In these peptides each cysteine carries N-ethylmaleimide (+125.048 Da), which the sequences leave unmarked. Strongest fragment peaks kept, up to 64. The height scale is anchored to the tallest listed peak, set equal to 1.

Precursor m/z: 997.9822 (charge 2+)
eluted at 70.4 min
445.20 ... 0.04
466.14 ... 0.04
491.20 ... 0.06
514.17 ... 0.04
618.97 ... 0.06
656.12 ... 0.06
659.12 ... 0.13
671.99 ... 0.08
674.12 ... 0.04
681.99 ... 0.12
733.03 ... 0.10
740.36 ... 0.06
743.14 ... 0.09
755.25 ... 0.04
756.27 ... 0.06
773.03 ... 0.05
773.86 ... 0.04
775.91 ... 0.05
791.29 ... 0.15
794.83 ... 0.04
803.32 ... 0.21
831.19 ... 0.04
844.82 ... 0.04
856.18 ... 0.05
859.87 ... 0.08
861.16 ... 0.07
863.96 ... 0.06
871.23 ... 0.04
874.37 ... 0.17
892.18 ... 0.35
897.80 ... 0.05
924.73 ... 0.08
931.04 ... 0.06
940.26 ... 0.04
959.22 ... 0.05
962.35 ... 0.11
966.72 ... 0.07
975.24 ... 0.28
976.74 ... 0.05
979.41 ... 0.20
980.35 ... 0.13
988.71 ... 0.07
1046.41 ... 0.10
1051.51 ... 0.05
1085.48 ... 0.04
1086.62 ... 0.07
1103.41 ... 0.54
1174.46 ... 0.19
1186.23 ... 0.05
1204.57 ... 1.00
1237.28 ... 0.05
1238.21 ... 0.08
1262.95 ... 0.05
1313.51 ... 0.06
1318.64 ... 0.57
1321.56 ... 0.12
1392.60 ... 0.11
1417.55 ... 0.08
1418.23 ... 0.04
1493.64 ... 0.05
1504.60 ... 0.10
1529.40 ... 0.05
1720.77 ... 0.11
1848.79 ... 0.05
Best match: GTMLSIAFAGANQNQDTGAK
Confidence: 99%
PTMs: none | Backbone bonds with an ion: 9 of 19 | Residues the ladder does not order: G1-I6, N12-Q15, D16-T17, G18-A19
Assignments:
445.20 ... 0.04 (unassigned)
466.14 ... 0.04 (unassigned)
491.20 ... 0.06 (y5)
514.17 ... 0.04 (unassigned)
618.97 ... 0.06 (unassigned)
656.12 ... 0.06 (b7-H2O)
659.12 ... 0.13 (unassigned)
671.99 ... 0.08 (unassigned)
674.12 ... 0.04 (b7)
681.99 ... 0.12 (unassigned)
733.03 ... 0.10 (unassigned)
740.36 ... 0.06 (unassigned)
743.14 ... 0.09 (unassigned)
755.25 ... 0.04 (unassigned)
756.27 ... 0.06 (unassigned)
773.03 ... 0.05 (unassigned)
773.86 ... 0.04 (unassigned)
775.91 ... 0.05 (unassigned)
791.29 ... 0.15 (unassigned)
794.83 ... 0.04 (unassigned)
803.32 ... 0.21 (b8-H2O)
831.19 ... 0.04 (unassigned)
844.82 ... 0.04 (unassigned)
856.18 ... 0.05 (unassigned)
859.87 ... 0.08 (unassigned)
861.16 ... 0.07 (unassigned)
863.96 ... 0.06 (unassigned)
871.23 ... 0.04 (unassigned)
874.37 ... 0.17 (b9-H2O)
892.18 ... 0.35 (b9)
897.80 ... 0.05 (unassigned)
924.73 ... 0.08 (unassigned)
931.04 ... 0.06 (unassigned)
940.26 ... 0.04 (unassigned)
959.22 ... 0.05 (unassigned)
962.35 ... 0.11 (unassigned)
966.72 ... 0.07 (unassigned)
975.24 ... 0.28 (y9)
976.74 ... 0.05 (unassigned)
979.41 ... 0.20 (unassigned)
980.35 ... 0.13 (unassigned)
988.71 ... 0.07 (unassigned)
1046.41 ... 0.10 (y10)
1051.51 ... 0.05 (unassigned)
1085.48 ... 0.04 (y11-H2O)
1086.62 ... 0.07 (unassigned)
1103.41 ... 0.54 (y11)
1174.46 ... 0.19 (y12)
1186.23 ... 0.05 (unassigned)
1204.57 ... 1.00 (unassigned)
1237.28 ... 0.05 (unassigned)
1238.21 ... 0.08 (unassigned)
1262.95 ... 0.05 (unassigned)
1313.51 ... 0.06 (unassigned)
1318.64 ... 0.57 (unassigned)
1321.56 ... 0.12 (y13)
1392.60 ... 0.11 (y14)
1417.55 ... 0.08 (unassigned)
1418.23 ... 0.04 (unassigned)
1493.64 ... 0.05 (unassigned)
1504.60 ... 0.10 (b15)
1529.40 ... 0.05 (unassigned)
1720.77 ... 0.11 (b17)
1848.79 ... 0.05 (b19)

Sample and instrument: Peptides were generated by digestion with trypsin. Instrument and fragmentation method: Orbitrap Fusion Lumos, CID. Low-resolution MS/MS; allow 0.5 m/z on fragment masses.